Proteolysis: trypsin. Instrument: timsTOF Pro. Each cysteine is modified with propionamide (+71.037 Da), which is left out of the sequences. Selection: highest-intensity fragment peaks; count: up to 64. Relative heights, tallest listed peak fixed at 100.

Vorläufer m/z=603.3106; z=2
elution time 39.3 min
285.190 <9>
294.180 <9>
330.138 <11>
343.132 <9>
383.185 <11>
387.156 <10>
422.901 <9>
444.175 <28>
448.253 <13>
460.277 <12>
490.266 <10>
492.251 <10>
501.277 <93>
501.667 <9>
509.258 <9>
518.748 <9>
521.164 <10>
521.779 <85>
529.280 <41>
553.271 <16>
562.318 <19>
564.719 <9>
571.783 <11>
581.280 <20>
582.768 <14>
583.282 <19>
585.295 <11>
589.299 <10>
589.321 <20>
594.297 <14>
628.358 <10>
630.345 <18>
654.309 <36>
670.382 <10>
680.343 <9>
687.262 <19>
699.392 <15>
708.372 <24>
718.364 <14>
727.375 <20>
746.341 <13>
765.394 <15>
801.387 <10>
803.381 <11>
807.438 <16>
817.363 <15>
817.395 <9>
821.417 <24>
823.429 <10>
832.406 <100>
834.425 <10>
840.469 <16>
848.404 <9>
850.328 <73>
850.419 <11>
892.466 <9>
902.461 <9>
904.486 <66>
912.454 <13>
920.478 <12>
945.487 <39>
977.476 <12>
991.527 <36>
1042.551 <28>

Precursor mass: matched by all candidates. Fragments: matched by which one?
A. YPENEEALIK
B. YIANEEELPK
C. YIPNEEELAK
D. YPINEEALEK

D = YPINEEALEK. Matching the b and y ions to the spectrum gives 3 for A, 2 for B, 7 for C and 9 for D.

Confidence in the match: 99%
Peak identities: 444.175 int NEEA, 460.277 y4, 521.779 y9^2, 589.321 y5, 594.297 parent-H2O^2, 654.309 int PINEEA, 718.364 y6, 746.341 b6, 817.363 b7, 832.406 y7, 912.454 b8-H2O, 945.487 y8, 1042.551 y9